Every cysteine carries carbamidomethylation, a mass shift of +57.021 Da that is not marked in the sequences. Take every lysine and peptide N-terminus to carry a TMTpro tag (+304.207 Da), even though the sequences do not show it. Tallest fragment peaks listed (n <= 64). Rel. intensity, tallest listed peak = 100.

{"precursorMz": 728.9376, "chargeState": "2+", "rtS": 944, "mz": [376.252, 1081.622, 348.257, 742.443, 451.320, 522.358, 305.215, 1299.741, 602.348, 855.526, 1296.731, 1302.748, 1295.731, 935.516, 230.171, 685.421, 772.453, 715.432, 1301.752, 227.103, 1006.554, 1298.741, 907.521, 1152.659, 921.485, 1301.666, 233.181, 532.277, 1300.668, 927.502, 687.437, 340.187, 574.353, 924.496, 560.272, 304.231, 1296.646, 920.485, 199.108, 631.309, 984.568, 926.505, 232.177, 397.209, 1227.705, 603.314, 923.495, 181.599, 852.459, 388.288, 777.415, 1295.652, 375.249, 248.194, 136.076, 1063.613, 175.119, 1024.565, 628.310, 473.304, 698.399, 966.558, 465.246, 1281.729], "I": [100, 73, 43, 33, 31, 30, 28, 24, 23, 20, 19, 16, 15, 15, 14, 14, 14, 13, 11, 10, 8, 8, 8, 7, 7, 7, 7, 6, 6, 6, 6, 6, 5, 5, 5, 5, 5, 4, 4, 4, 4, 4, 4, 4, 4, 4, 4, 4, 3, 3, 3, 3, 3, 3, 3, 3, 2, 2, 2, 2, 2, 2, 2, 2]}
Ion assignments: 451.320 [y1], 522.358 [y2], 685.421 [y3], 742.443 [y4], 855.526 [y5], 984.568 [y6], 1081.622 [y7], 376.252 [b1], 473.304 [b2], 602.348 [b3], 715.432 [b4], 772.453 [b5], 935.516 [b6], 1006.554 [b7], 966.558 [y6-H2O], 1063.613 [y7-H2O], 348.257 [a1], 574.353 [a3], 687.437 [a4], 907.521 [a6], 199.108 [PE-CO internal], 227.103 [PE internal], 340.187 [PEL internal], 397.209 [PELG internal], 560.272 [PELGY internal], 631.309 [PELGYA internal], 136.076 [Y immonium], 305.215 [cleaved tag]
Peptide candidates:
1. APELGYAK (99%)
Modified residues: only the fixed ones; Elemental formula: C55[13C]14H111N11[15N]4O18; Calculated mass: 1455.8583 Da; From protein: Nuclear protein localization protein 4 homolog (Nploc4, P60670); Protein positions: 406-413; Organism: Mus musculus; Precursor neutral mass: 1455.861 Da; Specificity: one end was not made by the enzyme; Residues the ladder does not order: none

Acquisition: The sample under study is from Mus musculus. The sample: multiplex: pooled TMTpro-16plex channels of mixed experimental conditions. Cleaved with trypsin. The fragmentation method was HCD, and the measurements were made on Orbitrap Eclipse.